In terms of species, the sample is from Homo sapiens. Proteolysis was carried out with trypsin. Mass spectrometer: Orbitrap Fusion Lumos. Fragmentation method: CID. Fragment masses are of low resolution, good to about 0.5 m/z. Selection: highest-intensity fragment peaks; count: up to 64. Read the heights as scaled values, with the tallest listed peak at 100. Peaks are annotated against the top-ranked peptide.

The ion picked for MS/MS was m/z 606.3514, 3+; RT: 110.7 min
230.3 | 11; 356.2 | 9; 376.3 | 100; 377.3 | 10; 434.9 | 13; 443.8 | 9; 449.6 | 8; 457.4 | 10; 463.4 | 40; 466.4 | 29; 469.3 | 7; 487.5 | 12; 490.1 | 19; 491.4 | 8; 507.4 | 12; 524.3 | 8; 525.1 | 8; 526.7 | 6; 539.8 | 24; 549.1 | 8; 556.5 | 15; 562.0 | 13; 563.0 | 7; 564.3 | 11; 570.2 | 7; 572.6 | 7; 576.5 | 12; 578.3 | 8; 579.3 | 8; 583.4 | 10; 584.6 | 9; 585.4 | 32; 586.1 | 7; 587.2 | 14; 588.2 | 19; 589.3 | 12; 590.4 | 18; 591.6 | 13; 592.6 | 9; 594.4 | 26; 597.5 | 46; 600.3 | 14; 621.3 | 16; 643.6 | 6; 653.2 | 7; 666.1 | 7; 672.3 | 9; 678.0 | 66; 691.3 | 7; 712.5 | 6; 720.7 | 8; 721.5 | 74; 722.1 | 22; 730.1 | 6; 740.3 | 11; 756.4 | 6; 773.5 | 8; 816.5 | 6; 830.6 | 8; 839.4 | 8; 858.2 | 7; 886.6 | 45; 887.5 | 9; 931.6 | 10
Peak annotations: 376.3 [y1 +K[TMT6plex]], 463.4 [y2 +S], 576.5 [y3 +L], 931.6 [y6 +PEE], 466.4 [y6++], 672.3 [b4], 773.5 [b5 +T], 886.6 [b6 +L], 443.8 [b6++], 678.0 [b10++], 721.5 [b11++ +S], 816.5 [y5-H2O], 756.4 [b5-NH3], 434.9 [b6-H2O++], 712.5 [b11-H2O++], 377.3 [y1 isotope], 887.5 [b6 isotope]
Best match: [TMT6plex]-NNTLTLPEELSK[TMT6plex]
Chance of being right: 99%
Modifications: a TMT 6/10/11-plex tag on the N-terminus and a TMT 6/10/11-plex tag on K12
Theoretical neutral mass: 1816.0348 Da
Error: -1.3 ppm
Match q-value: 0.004
From protein: Zinc finger protein 644 (ZNF644, Q9H582)
Location: 69-80
Protein's organism: Homo sapiens
Measured neutral mass: 1816.032 Da
Order not shown by the fragments: N1-L4, P7-E9